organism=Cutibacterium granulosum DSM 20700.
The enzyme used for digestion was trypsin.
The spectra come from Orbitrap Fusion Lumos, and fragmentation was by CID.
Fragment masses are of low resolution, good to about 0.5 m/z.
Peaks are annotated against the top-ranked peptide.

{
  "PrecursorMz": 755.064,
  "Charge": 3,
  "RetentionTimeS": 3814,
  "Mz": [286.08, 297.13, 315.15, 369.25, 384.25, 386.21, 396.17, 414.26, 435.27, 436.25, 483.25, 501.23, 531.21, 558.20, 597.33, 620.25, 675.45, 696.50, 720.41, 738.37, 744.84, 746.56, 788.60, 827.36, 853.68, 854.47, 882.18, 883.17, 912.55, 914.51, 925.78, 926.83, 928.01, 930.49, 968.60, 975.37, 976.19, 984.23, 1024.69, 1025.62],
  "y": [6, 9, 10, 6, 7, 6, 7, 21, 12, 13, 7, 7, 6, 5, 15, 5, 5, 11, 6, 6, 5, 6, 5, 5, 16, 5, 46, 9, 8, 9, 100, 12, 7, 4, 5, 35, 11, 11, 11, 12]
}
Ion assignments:
ion	m/z
y5	597.33
y6	696.50
y7	827.36
y8	914.51
y16^2	853.68
y17^2	882.18
y18^2	925.78
y19^2	975.37
b4	315.15
b5	414.26
b6	501.23
b7	558.20
b15^2	675.45
y14-H2O^2	746.56
b4-H2O	297.13
b5-H2O	396.17
a5	386.21
Likeliest peptide: AGGEVSGPVVVGQVLSMVPESHK
P(correct): 0.90
Next best: nothing close
Modifications: none
Intensity explained: 63%
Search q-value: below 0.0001
Stretches of unproven order: A1-E4, P8-L15, P19-K23